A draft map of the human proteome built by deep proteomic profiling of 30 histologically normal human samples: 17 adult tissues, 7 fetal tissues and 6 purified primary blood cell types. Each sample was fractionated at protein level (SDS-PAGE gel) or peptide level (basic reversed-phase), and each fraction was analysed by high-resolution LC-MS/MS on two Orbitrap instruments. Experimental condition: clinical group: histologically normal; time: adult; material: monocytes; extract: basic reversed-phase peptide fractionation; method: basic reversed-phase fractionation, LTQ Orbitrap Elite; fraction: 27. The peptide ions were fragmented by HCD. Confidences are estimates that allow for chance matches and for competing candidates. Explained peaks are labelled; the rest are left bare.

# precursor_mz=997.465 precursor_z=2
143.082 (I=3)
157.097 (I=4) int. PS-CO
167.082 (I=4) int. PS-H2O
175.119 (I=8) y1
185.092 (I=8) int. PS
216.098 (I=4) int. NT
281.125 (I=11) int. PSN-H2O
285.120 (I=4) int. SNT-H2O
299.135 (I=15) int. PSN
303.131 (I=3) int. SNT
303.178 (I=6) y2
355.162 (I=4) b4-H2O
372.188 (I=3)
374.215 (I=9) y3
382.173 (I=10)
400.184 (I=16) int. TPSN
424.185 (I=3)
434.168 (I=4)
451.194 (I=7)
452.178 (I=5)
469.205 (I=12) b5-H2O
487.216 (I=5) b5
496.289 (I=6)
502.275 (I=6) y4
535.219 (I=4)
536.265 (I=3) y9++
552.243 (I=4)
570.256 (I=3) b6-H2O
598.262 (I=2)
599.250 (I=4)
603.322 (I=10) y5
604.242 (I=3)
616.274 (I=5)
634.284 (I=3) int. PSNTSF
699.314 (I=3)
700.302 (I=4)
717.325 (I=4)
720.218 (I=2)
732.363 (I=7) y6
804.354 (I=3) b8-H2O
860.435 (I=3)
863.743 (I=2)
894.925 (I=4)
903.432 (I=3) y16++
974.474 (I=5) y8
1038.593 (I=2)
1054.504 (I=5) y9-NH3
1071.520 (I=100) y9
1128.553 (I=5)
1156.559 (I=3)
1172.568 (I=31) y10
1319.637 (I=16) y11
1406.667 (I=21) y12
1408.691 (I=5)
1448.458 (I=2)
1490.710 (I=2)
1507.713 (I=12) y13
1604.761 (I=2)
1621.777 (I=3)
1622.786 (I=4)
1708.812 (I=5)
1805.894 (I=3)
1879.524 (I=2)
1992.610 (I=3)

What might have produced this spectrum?
STPSNTSFTPNQETQAQR
Confidence in the match: near certain, 99%

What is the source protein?
Myeloid cell nuclear differentiation antigen (MNDA, P41218), residues 181 to 198.

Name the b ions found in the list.
b5.